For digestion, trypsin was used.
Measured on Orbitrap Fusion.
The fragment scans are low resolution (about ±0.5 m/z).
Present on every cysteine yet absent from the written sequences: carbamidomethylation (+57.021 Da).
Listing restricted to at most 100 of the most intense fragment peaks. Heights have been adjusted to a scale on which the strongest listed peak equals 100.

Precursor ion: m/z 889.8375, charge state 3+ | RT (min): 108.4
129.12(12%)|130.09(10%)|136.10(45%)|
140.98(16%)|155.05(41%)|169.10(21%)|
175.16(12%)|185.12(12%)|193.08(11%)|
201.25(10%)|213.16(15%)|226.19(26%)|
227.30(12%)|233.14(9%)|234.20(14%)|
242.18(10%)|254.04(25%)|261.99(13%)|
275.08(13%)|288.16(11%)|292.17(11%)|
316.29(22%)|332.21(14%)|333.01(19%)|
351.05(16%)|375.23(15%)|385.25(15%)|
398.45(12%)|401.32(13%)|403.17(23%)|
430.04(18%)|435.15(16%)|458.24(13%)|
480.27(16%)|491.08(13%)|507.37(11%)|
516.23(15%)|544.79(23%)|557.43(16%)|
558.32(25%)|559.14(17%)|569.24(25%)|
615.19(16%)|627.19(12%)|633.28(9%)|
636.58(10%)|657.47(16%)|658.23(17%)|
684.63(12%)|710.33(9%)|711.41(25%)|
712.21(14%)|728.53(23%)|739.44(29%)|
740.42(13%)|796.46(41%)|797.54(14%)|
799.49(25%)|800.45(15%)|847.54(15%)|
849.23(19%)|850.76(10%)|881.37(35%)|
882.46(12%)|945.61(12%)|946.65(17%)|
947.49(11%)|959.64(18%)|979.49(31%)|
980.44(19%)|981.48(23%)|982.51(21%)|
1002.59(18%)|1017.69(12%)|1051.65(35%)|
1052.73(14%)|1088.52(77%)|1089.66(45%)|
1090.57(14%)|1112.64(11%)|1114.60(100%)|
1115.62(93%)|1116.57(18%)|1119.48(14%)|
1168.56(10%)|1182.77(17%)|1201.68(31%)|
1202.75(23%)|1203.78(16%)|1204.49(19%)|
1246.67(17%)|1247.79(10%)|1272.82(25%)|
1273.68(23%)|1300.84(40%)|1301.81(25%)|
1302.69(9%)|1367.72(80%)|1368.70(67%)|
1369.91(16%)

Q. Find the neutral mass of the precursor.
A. Taking the proton mass 1.00728 off the m/z and then multiplying by 3 gives 2666.491 Da.

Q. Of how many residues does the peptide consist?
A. 27 residues.

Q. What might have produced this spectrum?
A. RLDALGIGYEIVPGVPAFAAVAAALGR, very high, 99%

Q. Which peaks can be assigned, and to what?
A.
1114.60 y12+
1367.72 y15+
1088.52 b10+
1368.70 y15+ 13C
1089.66 b10+ 13C
136.10 immonium Y
796.46 b8+
1300.84 b12+
1201.68 b11+
739.44 b7+
558.32 y6+
799.49 y9+
1301.81 b12+ 13C
711.41 y8-NH3+ or a7+
569.24 b5+
1202.75 b11+ 13C
544.79 b10++
946.65 y10+
657.47 y7+
480.27 b9++
800.45 y9+ 13C
385.25 b3+
797.54 b8+ 13C
740.42 b7+ 13C
175.16 y1+
684.63 y15++
129.12 a1+
1017.69 y11+
193.08 b3++
947.49 y10+ 13C
242.18 a2+